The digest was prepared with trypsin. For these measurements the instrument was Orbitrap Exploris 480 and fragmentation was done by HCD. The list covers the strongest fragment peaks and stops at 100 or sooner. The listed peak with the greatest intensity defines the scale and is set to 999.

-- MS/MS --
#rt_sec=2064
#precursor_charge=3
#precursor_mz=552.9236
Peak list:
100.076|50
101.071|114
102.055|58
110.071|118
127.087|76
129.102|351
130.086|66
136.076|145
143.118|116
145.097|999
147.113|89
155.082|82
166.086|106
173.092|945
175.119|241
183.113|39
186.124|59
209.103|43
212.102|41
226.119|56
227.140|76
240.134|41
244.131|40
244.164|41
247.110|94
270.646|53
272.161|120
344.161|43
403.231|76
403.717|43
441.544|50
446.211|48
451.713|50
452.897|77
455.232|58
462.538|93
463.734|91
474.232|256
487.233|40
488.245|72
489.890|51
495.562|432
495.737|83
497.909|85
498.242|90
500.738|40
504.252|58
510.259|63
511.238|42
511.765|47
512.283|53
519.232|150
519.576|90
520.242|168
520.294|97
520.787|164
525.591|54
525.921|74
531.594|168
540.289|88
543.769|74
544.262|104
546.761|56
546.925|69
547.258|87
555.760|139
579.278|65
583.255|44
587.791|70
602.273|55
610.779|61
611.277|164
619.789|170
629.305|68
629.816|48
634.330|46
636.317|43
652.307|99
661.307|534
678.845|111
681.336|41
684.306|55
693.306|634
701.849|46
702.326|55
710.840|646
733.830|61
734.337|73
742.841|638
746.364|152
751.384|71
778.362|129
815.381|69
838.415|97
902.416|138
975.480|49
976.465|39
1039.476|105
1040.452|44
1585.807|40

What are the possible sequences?
TAVM[Oxidation]QAHSAGM[Oxidation]HLDR, probability 0.99

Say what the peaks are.
- y1, 175.119
- y3, 403.231
- y4, 540.289
- y4²⁺, 270.646
- y7, 815.381
- y8, 902.416
- y8²⁺, 451.713
- y9, 1039.476
- y9²⁺, 520.242
- y10²⁺, 555.760
- y11²⁺, 619.789
- y12²⁺, 693.306
- y12³⁺, 462.538
- y13²⁺, 742.841
- y13³⁺, 495.562
- y14²⁺, 778.362
- b2, 173.092
- b3, 272.161
- b5, 547.258
- b13²⁺, 684.306
- y7-CH4SO, 751.384
- y8-CH4SO, 838.415
- y9-CH4SO, 975.480
- y9-CH4SO²⁺, 488.245
- y9-H2O²⁺, 511.238
- y11-CH4SO²⁺, 587.791
- y11-H2O²⁺, 610.779
- y11-NH3²⁺, 611.277
- y12-CH4SO²⁺, 661.307
- y13-CH4SO²⁺, 710.840
- y13-H2O²⁺, 733.830
- y14-CH4SO²⁺, 746.364
- b2-H2O, 155.082
- a2, 145.097
- a3, 244.164
- prec-CH4SO³⁺, 531.594
- prec-H2O³⁺, 546.925
- int AH, 209.103
- int VM[Oxidation], 247.110
- imm Q, 101.071
- imm H, 110.071
- y13-H2O²⁺ M+1, 734.337